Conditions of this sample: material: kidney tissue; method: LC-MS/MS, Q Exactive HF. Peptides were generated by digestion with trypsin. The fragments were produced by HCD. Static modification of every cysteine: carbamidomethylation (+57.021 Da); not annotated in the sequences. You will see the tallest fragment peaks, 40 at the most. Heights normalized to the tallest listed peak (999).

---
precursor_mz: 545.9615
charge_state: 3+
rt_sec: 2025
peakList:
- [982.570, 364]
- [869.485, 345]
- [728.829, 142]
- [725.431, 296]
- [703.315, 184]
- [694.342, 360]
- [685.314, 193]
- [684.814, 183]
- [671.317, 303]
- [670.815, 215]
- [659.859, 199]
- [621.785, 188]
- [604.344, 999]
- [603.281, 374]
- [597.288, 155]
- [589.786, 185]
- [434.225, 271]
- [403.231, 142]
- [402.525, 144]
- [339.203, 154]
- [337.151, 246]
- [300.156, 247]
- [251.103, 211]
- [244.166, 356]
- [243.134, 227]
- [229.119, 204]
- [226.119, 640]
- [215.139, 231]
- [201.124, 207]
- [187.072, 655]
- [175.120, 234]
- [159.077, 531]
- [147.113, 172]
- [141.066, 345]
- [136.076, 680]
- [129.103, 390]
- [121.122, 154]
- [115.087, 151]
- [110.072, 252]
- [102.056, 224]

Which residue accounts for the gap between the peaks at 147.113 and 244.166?
Here the gap is 97.053, a match for proline (P) with its residue mass of 97.053.

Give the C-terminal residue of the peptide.
Lysine, i.e. K.

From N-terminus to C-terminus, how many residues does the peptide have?
15 amino acid residues.

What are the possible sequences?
{"GELEPQLGSPQQKPK": "99%"}

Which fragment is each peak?
102.056: immonium E | 129.103: y1-H2O | 147.113: y1 | 159.077: a2 | 187.072: b2 | 244.166: y2 | 300.156: b3 | 339.203: int(PQL) | 604.344: y11++ | 659.859: y12-H2O++ | 725.431: y6 | 869.485: y8 | 982.570: y9

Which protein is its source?
von Willebrand factor A domain-containing protein 8 (VWA8, A3KMH1), residues 1699 to 1713.

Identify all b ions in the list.
b2 and b3.